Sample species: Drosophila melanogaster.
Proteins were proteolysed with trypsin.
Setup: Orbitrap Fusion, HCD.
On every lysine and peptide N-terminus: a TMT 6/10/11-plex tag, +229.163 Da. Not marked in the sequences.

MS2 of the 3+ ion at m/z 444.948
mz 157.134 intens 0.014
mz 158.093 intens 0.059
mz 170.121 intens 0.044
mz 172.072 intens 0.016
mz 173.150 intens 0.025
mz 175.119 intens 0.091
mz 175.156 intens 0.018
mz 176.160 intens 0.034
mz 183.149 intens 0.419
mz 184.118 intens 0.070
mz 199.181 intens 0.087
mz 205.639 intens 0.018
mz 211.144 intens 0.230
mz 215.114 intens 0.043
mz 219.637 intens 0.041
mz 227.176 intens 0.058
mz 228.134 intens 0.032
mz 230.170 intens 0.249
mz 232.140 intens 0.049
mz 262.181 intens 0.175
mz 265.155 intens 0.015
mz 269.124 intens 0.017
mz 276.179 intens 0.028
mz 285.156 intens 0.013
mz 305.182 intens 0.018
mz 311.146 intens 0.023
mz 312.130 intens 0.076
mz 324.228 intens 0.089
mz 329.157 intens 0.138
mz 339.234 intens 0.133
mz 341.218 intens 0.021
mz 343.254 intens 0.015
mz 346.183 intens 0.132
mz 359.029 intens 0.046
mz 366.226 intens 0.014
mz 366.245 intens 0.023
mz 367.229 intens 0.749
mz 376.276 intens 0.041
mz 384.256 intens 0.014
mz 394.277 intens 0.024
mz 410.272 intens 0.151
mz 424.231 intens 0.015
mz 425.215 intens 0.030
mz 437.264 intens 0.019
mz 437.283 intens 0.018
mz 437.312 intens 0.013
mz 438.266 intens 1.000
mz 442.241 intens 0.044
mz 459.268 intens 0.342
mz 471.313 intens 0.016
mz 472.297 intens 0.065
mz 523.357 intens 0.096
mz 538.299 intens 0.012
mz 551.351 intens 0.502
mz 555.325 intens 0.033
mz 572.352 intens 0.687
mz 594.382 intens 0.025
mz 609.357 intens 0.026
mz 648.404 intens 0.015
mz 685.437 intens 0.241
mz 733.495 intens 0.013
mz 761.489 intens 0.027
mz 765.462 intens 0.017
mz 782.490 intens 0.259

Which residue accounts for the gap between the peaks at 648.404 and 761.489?
Gap 113.085: leucine or isoleucine (L/I), residue mass 113.084.

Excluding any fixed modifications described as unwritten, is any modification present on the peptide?
The answer is no.

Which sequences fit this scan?
HAIPIIINGR
Estimated probability: 0.99

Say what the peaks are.
y1 +R = 175.119; y2 +G = 232.140; y3 +N = 346.183; y4 +I = 459.268; y5 +I = 572.352; y6 +I = 685.437; y7 +P = 782.490; b1 +H = 367.229; b1 2+ = 184.118; b2 +A = 438.266; b2 2+ = 219.637; b3 +I = 551.351; b3 2+ = 276.179; b4 +P = 648.404; b5 +I = 761.489; y1-NH3 = 158.093; y2-NH3 = 215.114; y3-NH3 = 329.157; y4-NH3 = 442.241; y5-NH3 = 555.325; y7-NH3 = 765.462; a1 = 339.234; a2 = 410.272; a3 = 523.357; a5 = 733.495; int(NG) = 172.072; int(IP-CO) = 183.149; int(II-CO) = 199.181; int(IP) = 211.144; int(II) = 227.176; int(IN) = 228.134; int(ING) = 285.156; int(IPI) = 324.228; int(IIN) = 341.218; int(IPII) = 437.312; intact tag = 230.170

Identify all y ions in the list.
y1, y2, y3, y4, y5, y6 and y7.